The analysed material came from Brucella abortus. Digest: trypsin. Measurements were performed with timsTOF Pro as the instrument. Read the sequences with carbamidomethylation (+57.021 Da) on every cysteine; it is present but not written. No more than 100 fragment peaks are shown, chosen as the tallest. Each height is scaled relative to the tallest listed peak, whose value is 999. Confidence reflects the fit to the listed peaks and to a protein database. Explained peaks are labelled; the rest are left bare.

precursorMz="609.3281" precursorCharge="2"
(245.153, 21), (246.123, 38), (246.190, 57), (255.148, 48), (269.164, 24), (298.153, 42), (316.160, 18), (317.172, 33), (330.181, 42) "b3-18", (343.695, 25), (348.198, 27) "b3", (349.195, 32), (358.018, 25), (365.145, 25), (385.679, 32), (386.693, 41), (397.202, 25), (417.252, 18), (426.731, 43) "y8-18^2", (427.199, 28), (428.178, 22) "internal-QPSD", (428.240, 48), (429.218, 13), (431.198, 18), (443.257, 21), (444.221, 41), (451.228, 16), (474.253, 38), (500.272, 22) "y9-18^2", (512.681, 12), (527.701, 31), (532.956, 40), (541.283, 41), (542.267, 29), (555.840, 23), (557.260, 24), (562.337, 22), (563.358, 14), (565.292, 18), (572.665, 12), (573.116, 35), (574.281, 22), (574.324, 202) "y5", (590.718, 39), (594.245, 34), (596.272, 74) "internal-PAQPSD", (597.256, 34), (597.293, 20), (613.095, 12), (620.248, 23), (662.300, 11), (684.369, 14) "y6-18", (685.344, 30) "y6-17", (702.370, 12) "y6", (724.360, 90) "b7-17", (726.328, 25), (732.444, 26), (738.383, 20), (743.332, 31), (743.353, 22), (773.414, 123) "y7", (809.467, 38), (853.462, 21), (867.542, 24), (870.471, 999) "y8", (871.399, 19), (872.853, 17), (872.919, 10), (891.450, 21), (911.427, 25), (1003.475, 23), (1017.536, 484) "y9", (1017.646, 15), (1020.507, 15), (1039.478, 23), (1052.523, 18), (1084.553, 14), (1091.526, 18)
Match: SIFPAQPSDKK
Match confidence: 99%
Mods: none; Theoretical neutral mass: 1216.6452 Da; Precursor mass error: -2.9 ppm; Explained intensity: 57%; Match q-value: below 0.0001; Protein match: Phosphoribosyl-AMP cyclohydrolase (hisI, Q57D60); Residues: 2-12; Species: Brucella abortus; Precursor neutral mass: 1216.642 Da; Residues the ladder does not order: S1-I2, P7-K11